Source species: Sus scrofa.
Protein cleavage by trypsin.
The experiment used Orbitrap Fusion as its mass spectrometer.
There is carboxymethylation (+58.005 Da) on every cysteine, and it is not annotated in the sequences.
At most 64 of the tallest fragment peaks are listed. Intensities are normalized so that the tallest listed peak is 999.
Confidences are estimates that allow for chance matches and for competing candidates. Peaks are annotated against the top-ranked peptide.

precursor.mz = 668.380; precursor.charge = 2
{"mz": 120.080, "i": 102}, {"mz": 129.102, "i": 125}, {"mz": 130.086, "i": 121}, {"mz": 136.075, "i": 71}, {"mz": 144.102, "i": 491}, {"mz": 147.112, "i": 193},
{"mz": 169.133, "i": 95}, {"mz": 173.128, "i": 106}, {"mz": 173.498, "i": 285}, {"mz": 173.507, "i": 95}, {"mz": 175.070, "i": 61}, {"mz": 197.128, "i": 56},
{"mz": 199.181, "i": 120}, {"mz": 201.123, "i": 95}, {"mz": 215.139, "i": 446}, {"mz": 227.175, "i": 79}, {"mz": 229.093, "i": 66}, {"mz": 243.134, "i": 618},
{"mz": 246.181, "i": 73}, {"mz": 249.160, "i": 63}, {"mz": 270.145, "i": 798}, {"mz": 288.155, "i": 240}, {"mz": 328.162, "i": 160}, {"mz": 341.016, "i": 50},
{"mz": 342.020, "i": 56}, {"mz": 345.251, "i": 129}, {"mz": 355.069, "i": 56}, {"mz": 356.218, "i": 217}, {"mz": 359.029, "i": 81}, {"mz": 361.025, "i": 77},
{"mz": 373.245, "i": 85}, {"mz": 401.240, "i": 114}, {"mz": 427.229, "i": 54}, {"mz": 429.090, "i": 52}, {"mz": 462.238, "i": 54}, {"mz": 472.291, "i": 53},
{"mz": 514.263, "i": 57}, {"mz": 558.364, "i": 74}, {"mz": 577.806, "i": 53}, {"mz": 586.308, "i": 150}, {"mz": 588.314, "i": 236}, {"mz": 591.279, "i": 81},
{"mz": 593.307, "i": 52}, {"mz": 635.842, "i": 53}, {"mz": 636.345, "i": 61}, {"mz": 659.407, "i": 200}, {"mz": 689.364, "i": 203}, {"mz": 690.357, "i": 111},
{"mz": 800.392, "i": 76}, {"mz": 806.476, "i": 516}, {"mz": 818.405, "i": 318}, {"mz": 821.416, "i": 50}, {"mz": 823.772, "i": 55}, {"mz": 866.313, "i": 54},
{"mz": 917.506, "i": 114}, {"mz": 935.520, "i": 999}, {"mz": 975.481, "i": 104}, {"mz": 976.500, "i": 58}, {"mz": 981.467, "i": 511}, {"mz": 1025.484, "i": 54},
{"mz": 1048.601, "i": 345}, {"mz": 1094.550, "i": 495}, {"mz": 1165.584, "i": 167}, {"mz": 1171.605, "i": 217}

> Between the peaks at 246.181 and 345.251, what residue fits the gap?
gap=99.070; residue=valine (V); residue mass=99.068

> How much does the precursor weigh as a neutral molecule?
1334.745 Da, from (m/z − 1.00728) × 2.

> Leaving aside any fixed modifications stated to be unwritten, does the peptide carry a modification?
No reportable modification.

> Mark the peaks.
- 120.080: imm(F)
- 129.102: y1-H2O+
- 130.086: y1-NH3+
- 147.112: y1+
- 175.070: b2+
- 246.181: y2+
- 270.145: b3-H2O+
- 288.155: b3+
- 345.251: y3+
- 356.218: LIE internal
- 373.245: a4+
- 401.240: b4+
- 462.238: FTNV internal
- 558.364: y5+
- 659.407: y6+
- 806.476: y7+
- 917.506: y8-H2O+
- 935.520: y8+
- 1048.601: y9+

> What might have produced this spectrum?
SSLIEFTNVVVK (prob. 99%)